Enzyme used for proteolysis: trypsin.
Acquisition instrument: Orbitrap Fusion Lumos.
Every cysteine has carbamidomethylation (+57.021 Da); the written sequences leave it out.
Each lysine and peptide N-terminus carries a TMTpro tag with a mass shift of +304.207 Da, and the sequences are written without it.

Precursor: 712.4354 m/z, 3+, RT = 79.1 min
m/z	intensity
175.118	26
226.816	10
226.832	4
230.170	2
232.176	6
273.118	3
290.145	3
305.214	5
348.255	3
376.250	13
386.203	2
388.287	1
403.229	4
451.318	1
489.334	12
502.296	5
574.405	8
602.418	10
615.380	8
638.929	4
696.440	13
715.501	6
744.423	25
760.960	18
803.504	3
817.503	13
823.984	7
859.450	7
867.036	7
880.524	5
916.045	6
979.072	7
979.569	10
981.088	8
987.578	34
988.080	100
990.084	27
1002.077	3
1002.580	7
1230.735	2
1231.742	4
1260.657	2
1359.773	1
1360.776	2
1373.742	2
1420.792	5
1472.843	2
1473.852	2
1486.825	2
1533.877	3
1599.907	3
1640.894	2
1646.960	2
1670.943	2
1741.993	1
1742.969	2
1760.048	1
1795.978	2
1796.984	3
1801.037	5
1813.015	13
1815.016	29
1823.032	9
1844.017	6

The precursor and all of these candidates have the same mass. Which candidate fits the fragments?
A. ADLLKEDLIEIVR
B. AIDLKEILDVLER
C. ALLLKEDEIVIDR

C fits best. The b and y ions that match come to 5 for A, 10 for B and 24 for C.

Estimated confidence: 99%
Marked peaks:
175.12: y1
273.12: y2-NH3
290.15: y2
305.21: intact tag
348.26: a1
376.25: b1
386.20: y3-NH3
403.23: y3
489.33: b2
502.30: y4
574.41: b5 2+
602.42: b3
615.38: y5
638.93: b6 2+
696.44: b7 2+
715.50: b4
744.42: y6
760.96: b8 2+
817.50: b9 2+
823.98: y11 2+
859.45: y7
867.04: b10 2+
880.52: y12 2+
981.09: b12 2+
1420.79: y9
1533.88: y10
1646.96: y11
1760.05: y12